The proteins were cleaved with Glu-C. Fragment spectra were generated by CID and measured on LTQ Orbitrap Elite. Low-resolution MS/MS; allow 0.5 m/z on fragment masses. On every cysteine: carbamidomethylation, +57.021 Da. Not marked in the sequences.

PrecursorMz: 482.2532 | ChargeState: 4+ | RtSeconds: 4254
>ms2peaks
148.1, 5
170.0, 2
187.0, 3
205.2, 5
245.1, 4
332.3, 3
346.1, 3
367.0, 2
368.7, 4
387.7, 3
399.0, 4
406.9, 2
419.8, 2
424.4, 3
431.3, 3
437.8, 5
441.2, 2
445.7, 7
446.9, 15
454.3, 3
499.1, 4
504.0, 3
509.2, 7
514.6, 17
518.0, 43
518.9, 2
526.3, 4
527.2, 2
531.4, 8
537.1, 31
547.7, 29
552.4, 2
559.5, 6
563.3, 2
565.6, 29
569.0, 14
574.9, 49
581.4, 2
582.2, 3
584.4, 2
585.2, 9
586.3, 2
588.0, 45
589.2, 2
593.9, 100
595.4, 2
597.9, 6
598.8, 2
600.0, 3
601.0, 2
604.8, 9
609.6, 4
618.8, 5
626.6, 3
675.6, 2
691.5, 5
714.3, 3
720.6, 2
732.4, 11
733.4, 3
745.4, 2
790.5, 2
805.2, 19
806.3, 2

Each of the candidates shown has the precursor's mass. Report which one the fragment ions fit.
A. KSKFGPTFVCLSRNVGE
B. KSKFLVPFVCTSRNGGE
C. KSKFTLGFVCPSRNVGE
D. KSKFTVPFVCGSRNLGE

Candidate D. How many b and y ions does each candidate match? 8 for A, 9 for B, 8 for C and 20 for D.

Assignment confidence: 0.99
Matched peaks:
148.1	y1+
205.2	y2+
446.9	y8++
518.0	b9++
537.1	b14+++
569.0	b15-H2O+++ or b15-NH3+++
574.9	b15+++
593.9	b16+++
597.9	b10++
691.5	b6+
732.4	y7+
733.4	y7+ 13C
805.2	b14++